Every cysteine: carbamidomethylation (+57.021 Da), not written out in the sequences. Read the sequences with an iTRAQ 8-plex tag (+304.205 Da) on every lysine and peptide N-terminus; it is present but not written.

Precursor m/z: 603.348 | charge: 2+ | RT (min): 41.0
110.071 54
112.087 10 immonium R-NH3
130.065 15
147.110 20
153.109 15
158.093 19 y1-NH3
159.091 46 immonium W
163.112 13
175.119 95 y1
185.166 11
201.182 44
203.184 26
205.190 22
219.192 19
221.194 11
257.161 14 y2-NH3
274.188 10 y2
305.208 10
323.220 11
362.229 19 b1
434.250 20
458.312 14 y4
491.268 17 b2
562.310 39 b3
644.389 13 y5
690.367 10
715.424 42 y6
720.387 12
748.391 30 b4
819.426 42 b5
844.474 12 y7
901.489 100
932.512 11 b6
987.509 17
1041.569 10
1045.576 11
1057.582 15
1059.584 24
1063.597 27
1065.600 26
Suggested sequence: GEAWALVR
Confidence in the match: near certain
Elemental formula: C48[13C]7H88N15[15N]O14
Monoisotopic mass: 1204.6871 Da
Bonds covered: 7 of 7
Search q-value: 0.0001
Order taken from the database: none

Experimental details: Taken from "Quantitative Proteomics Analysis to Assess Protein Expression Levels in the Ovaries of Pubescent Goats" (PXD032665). The sample was prepared from Capra hircus. The sample: strain: Anhui white goat; material: ovary; itraq mix: prepubertal and pubertal ovaries. The sample was digested using trypsin. The mass spectrometer used for acquisition was Q Exactive HF.